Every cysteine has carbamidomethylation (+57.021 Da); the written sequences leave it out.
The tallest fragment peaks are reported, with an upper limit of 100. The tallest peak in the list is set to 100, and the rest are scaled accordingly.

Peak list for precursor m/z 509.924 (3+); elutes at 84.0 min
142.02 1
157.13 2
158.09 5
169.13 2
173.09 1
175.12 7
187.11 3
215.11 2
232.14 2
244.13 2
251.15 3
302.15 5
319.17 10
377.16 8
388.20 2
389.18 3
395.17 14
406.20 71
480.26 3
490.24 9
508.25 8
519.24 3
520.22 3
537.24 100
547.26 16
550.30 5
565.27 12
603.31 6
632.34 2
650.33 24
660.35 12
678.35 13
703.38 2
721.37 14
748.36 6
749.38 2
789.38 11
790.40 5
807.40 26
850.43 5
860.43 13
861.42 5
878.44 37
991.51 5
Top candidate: EQHLGLEALMSSGR (0.99)
Formula: C63H106N20O22S
Explained intensity: 91%
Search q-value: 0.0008
Protein's organism: Homo sapiens
Cleavage: one end was not made by the enzyme
Residues whose order the peaks leave open: E1-H3
Assigned peaks:
* 175.12 = y(1)
* 232.14 = y(2)
* 319.17 = y(3)
* 406.20 = y(4)
* 537.24 = y(5)
* 650.33 = y(6)
* 721.37 = y(7)
* 395.17 = b(3)
* 508.25 = b(4)
* 565.27 = b(5)
* 678.35 = b(6)
* 807.40 = b(7)
* 878.44 = b(8)
* 991.51 = b(9)
* 158.09 = y(1)-NH3
* 215.11 = y(2)-NH3
* 302.15 = y(3)-NH3
* 388.20 = y(4)-H2O
* 389.18 = y(4)-NH3
* 519.24 = y(5)-H2O
* 520.22 = y(5)-NH3
* 377.16 = b(3)-H2O
* 490.24 = b(4)-H2O
* 547.26 = b(5)-H2O
* 660.35 = b(6)-H2O
* 789.38 = b(7)-H2O
* 860.43 = b(8)-H2O
* 861.42 = b(8)-NH3
* 480.26 = a(4)
* 251.15 = HL internal

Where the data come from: Taxon: Homo sapiens. Sample conditions: strain: HepG2; material: cell lysate; extract: anti-Flag pull-down; time: 24 h after adenovirus. Proteins were proteolysed with trypsin. For these measurements the instrument was Orbitrap Fusion and fragmentation was done by HCD.